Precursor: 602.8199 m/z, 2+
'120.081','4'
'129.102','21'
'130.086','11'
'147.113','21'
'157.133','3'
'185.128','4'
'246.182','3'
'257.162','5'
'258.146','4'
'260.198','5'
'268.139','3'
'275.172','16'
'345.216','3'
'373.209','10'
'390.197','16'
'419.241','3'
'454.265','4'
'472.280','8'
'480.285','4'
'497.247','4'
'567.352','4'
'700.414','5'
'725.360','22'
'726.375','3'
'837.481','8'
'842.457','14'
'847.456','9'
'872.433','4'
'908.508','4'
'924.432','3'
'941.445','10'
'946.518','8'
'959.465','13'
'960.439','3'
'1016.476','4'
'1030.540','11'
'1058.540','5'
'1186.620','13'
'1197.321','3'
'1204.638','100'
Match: QRPDIDFSVK, probability 99%
PTMs: none
Chemical formula: C53H85N15O17
Monoisotopic mass: 1203.6248 Da
Explained intensity: 60%
Cleavages seen: 5 of 9
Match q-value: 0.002
Observed mass: 1203.625 Da
Assignments:
'120.081','4' (immonium F)
'129.102','21' (y1-H2O)
'130.086','11' (y1-NH3)
'147.113','21' (y1)
'157.133','3' (unknown)
'185.128','4' (unknown)
'246.182','3' (y2)
'257.162','5' (unknown)
'258.146','4' (unknown)
'260.198','5' (unknown)
'268.139','3' (b2-NH3)
'275.172','16' (unknown)
'345.216','3' (unknown)
'373.209','10' (unknown)
'390.197','16' (unknown)
'419.241','3' (unknown)
'454.265','4' (unknown)
'472.280','8' (unknown)
'480.285','4' (y4)
'497.247','4' (b4)
'567.352','4' (unknown)
'700.414','5' (unknown)
'725.360','22' (b6)
'726.375','3' (unknown)
'837.481','8' (unknown)
'842.457','14' (unknown)
'847.456','9' (unknown)
'872.433','4' (b7)
'908.508','4' (unknown)
'924.432','3' (unknown)
'941.445','10' (b8-H2O)
'946.518','8' (unknown)
'959.465','13' (b8)
'960.439','3' (unknown)
'1016.476','4' (unknown)
'1030.540','11' (a9)
'1058.540','5' (b9)
'1186.620','13' (unknown)
'1197.321','3' (unknown)
'1204.638','100' (p)

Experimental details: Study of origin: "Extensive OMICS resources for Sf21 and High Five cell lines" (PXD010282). Species in the dataset: Spodoptera frugiperda and Trichoplusia ni. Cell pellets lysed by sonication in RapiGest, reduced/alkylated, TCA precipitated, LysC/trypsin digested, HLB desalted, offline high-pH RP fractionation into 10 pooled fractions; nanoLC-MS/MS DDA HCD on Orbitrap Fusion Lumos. Conditions of this sample: strain: High Five; material: cells; extract: tryptic peptides, high pH reversed-phase prefractionated; method: MaxQuant Andromeda peak list, HCD FTMS. The sample was digested using trypsin. Fragment peaks have been charge-reduced to 1+ wherever their charge could be determined.